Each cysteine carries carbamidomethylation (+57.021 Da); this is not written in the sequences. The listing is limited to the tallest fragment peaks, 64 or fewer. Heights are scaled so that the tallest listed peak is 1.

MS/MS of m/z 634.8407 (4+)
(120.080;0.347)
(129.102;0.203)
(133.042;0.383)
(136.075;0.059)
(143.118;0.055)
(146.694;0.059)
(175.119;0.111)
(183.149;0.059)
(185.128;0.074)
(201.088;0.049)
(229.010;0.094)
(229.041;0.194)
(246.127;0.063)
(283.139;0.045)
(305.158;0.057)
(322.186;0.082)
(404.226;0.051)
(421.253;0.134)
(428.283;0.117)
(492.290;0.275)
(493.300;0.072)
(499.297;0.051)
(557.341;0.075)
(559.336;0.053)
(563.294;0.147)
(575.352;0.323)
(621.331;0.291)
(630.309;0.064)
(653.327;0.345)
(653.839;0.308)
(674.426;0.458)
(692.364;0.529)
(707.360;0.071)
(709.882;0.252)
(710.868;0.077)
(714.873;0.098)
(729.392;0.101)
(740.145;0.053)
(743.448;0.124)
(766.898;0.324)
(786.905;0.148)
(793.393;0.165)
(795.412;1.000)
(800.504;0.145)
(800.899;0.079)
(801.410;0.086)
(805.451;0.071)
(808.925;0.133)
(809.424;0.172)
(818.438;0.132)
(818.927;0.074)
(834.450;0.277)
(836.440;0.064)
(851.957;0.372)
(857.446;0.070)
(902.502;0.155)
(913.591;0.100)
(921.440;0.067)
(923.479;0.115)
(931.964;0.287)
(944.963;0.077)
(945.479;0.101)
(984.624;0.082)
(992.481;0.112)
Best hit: KSVLFVCLGNICRSPIAEAVFR
Confidence: confident, 99%
Mass error: -4.6 ppm | Explained intensity: 62% | Source protein: Low molecular weight phosphotyrosine protein phosphatase (ACP1, P24666) | Organism: Homo sapiens | Precursor neutral mass: 2535.334 Da | Residues whose order the peaks leave open: K1-L4, I11-S14
Labelled peaks:
y14^2+: 795.412
y6: 692.364
b6: 674.426
immonium C(cam): 133.042
y15^2+: 851.957
immonium F: 120.080
y13^2+: 766.898
b5: 575.352
y5: 621.331
y16^2+: 931.964
b7: 834.450
y4: 492.290
y12^2+: 709.882
b14-H2O^2+ isotope: 809.424
y8: 902.502
y3: 421.253
b14-H2O^2+: 808.925
b4: 428.283
y1: 175.119
y2: 322.186
b5-H2O: 557.341
int(IA): 185.128
y7: 805.451
b15-H2O^2+: 857.446
y2-NH3: 305.158
y3-NH3: 404.226
int(AE): 201.088
Probable co-eluting peptide: KILLANFLAQTEALM[Oxidation]RG (3+), giving y5 563.294, y8 921.440, b9 984.624, y9 992.481

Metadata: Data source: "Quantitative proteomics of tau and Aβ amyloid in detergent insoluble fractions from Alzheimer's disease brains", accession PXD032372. The material is from Homo sapiens. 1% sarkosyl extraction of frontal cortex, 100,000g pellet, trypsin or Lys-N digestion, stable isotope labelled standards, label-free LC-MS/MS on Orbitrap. The sample: material: frontal cortex; clinical group: Alzheimer's disease. Enzyme used for proteolysis: Lys-N. Spectra were acquired by HCD fragmentation; the instrument was Orbitrap Eclipse.